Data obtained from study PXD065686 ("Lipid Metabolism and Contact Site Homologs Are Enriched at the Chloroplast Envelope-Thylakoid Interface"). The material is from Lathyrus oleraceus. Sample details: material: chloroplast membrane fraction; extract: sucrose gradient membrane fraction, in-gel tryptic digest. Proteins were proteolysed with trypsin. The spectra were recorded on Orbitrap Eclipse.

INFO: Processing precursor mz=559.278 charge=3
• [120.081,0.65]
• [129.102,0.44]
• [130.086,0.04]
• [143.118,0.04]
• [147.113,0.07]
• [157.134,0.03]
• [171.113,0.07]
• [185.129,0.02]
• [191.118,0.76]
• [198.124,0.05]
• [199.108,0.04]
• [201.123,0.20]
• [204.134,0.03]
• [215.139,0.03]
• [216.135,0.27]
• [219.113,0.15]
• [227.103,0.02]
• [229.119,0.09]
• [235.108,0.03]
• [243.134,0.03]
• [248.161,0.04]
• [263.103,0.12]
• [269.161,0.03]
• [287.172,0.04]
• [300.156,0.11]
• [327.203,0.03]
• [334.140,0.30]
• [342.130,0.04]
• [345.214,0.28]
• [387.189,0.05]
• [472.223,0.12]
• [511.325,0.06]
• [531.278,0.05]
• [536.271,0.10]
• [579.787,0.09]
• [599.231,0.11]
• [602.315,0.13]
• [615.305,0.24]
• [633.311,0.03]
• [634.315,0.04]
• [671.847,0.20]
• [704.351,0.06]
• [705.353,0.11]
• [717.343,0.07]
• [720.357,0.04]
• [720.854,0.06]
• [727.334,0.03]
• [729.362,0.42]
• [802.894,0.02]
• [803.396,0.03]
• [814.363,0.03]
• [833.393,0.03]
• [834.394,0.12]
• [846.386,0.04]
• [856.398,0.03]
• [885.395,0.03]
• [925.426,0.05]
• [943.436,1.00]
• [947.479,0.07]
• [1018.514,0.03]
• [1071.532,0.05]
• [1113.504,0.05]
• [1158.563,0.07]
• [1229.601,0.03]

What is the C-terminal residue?
Lysine, K.

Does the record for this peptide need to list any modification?
No reportable modification.

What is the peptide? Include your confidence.
AFDLASKPEDAGEPTK - 0.99

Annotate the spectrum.
mz,ion
943.436,y9
191.118,a2
120.081,Imm-F
129.102,y1-H2O
729.362,y14++
334.140,b3
345.214,y3
216.135,internal SK
615.305,y12++
671.847,y13++
219.113,b2
602.315,y6
263.103,internal FD
472.223,y9++
300.156,internal DLA
599.231,internal PEDAGE
536.271,y10++
229.119,y4-NH3++
579.787,y11++
147.113,y1
171.113,internal PT-CO
717.343,y7
1158.563,y11
720.854,y14-NH3++
387.189,internal DLAS
198.124,internal SK-H2O
531.278,y5
1071.532,y10
925.426,y9-H2O
846.386,y8
248.161,y2
287.172,internal ASK
342.130,internal PED
130.086,y1-NH3
720.357,y14-H2O++
199.108,internal PT
1229.601,y12
269.161,internal ASK-H2O
803.396,y15++ iso1
157.134,internal LA-CO
327.203,y3-H2O
235.108,internal FD-CO
227.103,internal PE
185.129,internal LA
802.894,y15++

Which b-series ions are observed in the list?
b2 and b3.

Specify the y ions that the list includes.
y1, y2, y3, y5, y6, y7, y8, y9, y10, y11, y12, y13, y14 and y15.

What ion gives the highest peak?
The ion y9 gives the peak at m/z 943.436; it corresponds to the last 9 residues (PEDAGEPTK), charge 1+.

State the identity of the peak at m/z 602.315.
Assignment for m/z 602.315: y6, i.e. the last 6 residues (AGEPTK), charge 1+.